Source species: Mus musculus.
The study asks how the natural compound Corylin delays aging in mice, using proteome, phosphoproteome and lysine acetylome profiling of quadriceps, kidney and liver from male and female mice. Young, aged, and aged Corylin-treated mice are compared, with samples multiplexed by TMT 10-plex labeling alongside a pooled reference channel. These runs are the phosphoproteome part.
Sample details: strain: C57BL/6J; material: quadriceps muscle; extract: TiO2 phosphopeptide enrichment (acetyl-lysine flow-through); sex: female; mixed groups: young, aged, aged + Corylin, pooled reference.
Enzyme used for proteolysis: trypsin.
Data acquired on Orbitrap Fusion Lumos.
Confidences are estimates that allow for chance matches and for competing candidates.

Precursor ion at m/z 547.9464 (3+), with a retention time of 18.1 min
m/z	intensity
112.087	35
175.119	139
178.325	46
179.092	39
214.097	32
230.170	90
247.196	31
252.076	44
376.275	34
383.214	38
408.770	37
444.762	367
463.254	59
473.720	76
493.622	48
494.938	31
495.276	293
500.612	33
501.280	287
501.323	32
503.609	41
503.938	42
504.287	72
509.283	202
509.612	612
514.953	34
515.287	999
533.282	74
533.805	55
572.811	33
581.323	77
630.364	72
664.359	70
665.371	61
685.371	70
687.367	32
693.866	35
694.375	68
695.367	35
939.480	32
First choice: [TMT6plex]-ASLEQTERS[Phospho]RR [likely]; or [TMT6plex]-ASLEQT[Phospho]ERSRR [long shot]
The doubt is over which residue is modified.
Protein's organism: Mus musculus
Ions assigned (first sequence):
y1	175.119
b3	501.323
b4	630.364
b8^2+	572.811
b10-H3PO4^2+	685.371
precursor-H3PO4^3+	515.287
immonium R-NH3	112.087
cleaved tag	230.170